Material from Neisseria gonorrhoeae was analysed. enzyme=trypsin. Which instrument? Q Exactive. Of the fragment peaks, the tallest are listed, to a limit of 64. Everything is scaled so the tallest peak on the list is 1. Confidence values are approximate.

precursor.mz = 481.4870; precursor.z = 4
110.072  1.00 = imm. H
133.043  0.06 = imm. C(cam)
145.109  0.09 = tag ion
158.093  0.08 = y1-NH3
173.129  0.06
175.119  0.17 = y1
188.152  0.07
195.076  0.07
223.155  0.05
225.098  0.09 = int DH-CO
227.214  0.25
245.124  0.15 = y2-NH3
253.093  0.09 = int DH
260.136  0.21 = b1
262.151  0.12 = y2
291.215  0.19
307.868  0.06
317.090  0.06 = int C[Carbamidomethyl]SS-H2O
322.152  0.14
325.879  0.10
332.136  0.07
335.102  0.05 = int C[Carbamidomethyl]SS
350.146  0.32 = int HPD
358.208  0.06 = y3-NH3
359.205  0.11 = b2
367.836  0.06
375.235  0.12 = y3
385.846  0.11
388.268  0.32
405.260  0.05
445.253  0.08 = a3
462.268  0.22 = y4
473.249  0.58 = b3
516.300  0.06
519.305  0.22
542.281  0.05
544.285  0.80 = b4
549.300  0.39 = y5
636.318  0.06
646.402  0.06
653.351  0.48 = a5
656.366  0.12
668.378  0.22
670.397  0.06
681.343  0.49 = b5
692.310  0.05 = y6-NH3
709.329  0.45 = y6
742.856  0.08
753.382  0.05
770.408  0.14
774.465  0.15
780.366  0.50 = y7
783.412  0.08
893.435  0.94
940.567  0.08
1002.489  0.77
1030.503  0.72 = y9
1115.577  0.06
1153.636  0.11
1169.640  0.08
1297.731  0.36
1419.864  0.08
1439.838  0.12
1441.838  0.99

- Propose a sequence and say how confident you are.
  1. [iTRAQ4plex]-DVNAHPDHIAC[Carbamidomethyl]SSLSR (99%)
Probably mixed in: [iTRAQ4plex]-FLNHNPANPK[iTRAQ4plex] (3+, m/z 480.60): 291.215 is y1; 388.268 is y2; 405.260 is b2; 519.305 is b3; 656.366 is b4; 670.397 is y5; 770.408 is b5